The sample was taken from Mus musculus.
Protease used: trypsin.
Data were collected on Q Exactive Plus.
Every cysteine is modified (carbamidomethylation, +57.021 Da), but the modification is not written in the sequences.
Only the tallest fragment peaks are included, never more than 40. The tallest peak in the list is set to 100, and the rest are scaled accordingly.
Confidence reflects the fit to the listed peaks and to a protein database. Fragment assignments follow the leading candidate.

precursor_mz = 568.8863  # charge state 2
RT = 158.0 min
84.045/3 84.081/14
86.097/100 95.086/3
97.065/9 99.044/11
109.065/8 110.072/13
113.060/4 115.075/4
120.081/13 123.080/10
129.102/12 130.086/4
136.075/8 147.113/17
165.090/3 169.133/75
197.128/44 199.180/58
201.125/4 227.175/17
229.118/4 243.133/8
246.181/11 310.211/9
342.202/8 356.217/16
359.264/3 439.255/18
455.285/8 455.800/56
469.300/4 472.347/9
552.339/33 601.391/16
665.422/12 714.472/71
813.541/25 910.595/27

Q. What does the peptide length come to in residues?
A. It has 10 residues.

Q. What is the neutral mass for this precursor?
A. 1135.758 Da = 2 × (m/z − 1.00728).

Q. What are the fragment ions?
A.
  84.045 immonium E-H2O
  84.081 immonium K-NH3
  86.097 immonium L/I
  129.102 y1-H2O
  130.086 y1-NH3
  147.113 y1
  169.133 internal PV-CO
  197.128 internal PV
  199.180 a2
  227.175 b2
  243.133 internal IE
  246.181 y2
  310.211 internal IPV
  342.202 internal VIE
  356.217 internal IEL
  359.264 y3
  439.255 internal PVIE
  455.285 internal VIEL
  455.800 y8++
  469.300 internal IELI
  472.347 y4
  552.339 internal PVIEL
  601.391 y5
  665.422 b6
  714.472 y6
  813.541 y7
  910.595 y8

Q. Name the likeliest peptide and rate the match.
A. {"LIPVIELIVK": "confident"}

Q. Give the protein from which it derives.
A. ATP-dependent RNA helicase DDX18 (Ddx18, Q8K363), residues 224 to 233.

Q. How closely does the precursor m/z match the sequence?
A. Taking 568.8863 as the calculated m/z, the error equals 0.0 ppm.